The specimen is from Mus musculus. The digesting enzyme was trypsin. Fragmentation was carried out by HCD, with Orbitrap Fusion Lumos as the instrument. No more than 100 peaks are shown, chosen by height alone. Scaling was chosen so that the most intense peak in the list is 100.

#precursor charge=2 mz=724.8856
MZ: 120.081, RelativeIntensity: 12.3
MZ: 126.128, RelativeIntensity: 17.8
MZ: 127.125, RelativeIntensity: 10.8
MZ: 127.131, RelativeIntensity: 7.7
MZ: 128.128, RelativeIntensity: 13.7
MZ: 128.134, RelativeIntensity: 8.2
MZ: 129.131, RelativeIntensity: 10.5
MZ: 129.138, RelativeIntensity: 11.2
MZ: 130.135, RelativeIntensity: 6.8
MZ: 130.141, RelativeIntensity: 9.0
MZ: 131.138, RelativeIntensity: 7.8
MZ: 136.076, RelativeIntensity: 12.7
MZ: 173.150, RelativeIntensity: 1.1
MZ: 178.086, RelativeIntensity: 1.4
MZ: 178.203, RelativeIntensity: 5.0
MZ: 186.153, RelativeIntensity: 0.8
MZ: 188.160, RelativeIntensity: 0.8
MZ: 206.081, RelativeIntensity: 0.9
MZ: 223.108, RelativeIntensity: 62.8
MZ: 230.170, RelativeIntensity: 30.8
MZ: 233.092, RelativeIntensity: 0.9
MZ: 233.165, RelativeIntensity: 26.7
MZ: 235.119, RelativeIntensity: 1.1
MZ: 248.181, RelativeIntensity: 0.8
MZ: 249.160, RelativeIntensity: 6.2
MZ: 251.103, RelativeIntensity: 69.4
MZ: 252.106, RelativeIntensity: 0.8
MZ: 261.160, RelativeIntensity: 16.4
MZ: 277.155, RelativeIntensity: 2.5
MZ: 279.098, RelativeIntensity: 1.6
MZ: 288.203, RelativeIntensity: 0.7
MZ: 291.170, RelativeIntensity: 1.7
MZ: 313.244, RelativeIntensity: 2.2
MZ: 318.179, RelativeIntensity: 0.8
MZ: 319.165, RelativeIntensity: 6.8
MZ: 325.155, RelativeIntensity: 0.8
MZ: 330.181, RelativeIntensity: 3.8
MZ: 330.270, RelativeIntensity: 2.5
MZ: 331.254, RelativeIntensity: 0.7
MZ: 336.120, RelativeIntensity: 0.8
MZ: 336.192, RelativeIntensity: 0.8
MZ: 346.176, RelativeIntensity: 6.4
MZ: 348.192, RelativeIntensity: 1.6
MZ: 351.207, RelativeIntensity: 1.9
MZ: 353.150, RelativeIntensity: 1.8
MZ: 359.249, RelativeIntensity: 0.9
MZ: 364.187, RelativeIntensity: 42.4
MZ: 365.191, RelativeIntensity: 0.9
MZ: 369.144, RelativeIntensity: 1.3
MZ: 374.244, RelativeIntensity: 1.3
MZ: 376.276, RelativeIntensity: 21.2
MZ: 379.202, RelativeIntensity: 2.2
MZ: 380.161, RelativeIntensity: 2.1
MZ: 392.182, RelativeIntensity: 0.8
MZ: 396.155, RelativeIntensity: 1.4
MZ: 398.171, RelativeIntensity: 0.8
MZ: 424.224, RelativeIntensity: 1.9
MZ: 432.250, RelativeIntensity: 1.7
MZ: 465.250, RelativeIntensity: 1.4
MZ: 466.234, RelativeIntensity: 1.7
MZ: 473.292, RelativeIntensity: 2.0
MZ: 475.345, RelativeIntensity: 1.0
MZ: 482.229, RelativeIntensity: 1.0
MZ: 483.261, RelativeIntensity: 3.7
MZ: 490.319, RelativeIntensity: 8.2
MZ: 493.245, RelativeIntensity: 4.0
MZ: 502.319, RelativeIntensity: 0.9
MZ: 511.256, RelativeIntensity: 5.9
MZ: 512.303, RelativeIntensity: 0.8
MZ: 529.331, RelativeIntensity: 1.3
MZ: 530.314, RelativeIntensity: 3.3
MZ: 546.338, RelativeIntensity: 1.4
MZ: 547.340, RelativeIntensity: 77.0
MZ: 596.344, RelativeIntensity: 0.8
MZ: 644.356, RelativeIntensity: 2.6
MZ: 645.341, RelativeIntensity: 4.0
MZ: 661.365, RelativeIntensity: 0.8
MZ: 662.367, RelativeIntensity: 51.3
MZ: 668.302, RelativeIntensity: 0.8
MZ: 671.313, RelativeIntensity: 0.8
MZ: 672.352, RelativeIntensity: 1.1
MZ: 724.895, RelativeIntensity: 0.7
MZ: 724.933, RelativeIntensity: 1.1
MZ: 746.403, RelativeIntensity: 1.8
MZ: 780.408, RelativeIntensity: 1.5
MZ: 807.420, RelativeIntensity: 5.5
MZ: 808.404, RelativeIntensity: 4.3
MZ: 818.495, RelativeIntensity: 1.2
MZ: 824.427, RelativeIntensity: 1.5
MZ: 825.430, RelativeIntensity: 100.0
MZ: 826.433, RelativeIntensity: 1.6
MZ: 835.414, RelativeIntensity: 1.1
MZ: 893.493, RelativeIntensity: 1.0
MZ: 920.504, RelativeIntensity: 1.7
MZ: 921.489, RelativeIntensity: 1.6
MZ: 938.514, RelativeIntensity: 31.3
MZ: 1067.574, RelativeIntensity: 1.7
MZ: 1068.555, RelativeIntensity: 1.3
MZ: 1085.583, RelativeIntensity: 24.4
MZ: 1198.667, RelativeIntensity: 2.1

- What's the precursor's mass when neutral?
  The calculation (m/z − 1.00728) × 2 returns 1447.757 Da.

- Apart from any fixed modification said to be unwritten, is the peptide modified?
  Yes, modified as follows: a TMT 6/10/11-plex tag on K10.

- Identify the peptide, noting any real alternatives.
  SYIFIYDGNK(tmt), 0.99

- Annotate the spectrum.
  y5 825.430, y3 547.340, b2 251.103, a2 223.108, y4 662.367, b3 364.187, y6 938.514, cleaved tag 230.170, IF-CO internal 233.165, y7 1085.583, y1 376.276, tag reporter 126.128, IF internal 261.160, tag reporter 128.128, immonium Y 136.076, immonium F 120.081, tag reporter 129.138, tag reporter 127.125, tag reporter 129.131, tag reporter 130.141, tag reporter 128.134, y2 490.319, tag reporter 131.138, tag reporter 127.131, tag reporter 130.135, b3-H2O 346.176, YI-CO internal 249.160, b4 511.256, y5-H2O 807.420, y5-NH3 808.404, y4-NH3 645.341, b4-H2O 493.245, a4 483.261, y3-NH3 530.314, y4-H2O 644.356, YI internal 277.155, y8 1198.667, y2-NH3 473.292, YIF internal 424.224, y6-H2O 920.504, y7-H2O 1067.574, y5 iso1 826.433, y6-NH3 921.489, YD internal 279.098, y3-H2O 529.331, y7-NH3 1068.555, IFI internal 374.244, b3 iso1 365.191, y1-NH3 359.249, b2-H2O 233.092, a3 336.192, IYD internal 392.182, YDG internal 336.120, b2 iso1 252.106